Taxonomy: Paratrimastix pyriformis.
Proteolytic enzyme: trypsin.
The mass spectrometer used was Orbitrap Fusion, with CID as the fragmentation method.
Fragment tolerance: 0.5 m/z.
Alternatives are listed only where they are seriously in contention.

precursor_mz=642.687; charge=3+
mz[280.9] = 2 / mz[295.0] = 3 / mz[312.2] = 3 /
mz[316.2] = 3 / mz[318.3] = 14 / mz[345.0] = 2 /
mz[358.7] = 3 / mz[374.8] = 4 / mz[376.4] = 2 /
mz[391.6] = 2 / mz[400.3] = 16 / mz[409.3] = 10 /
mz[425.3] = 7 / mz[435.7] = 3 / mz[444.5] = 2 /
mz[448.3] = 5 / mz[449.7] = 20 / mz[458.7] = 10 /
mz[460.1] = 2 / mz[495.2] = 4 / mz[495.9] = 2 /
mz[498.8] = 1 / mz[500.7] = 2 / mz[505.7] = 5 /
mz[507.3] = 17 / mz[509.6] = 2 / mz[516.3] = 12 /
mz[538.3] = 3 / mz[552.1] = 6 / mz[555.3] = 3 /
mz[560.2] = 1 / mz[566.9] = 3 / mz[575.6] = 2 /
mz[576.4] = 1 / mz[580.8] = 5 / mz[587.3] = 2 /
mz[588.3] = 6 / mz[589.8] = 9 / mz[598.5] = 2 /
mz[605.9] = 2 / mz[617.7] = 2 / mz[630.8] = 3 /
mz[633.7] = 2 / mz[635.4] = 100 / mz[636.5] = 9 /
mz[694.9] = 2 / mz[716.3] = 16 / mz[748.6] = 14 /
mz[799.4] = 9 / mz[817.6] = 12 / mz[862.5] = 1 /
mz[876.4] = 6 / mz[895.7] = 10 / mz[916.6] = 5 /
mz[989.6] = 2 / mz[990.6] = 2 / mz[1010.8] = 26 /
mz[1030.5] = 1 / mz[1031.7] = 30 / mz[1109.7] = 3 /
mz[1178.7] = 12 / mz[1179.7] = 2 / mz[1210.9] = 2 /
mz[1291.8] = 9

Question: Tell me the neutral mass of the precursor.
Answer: 1925.039 Da; that is (m/z − 1.00728) times 3.

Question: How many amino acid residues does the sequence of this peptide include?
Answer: Residue count: 14.

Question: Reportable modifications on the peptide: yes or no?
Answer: Yes, record a TMT 6/10/11-plex tag on the N-terminus.

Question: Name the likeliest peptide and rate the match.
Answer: (+229.16)-DGWQTVDFLPILHR
Probability correct: 99%
Also possible: none

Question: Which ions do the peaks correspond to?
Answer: y2 +HR 312.2, y3 +L 425.3, y4 +I 538.3, y5 +P 635.4, y5++ 318.3, y6 +L 748.6, y6++ 374.8, y7 +F 895.7, y7++ 448.3, y8 +D 1010.8, y9 +V 1109.7, y10 +T 1210.9, y10++ 605.9, b4 716.3, b5 +T 817.6, b5++ 409.3, b6 +V 916.6, b7 +D 1031.7, b7++ 516.3, b8 +F 1178.7, b8++ 589.8, b9 +L 1291.8, b7-H2O++ 507.3, y5 M+1 636.5, b8 M+1 1179.7

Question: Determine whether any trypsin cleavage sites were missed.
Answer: The peptide contains none.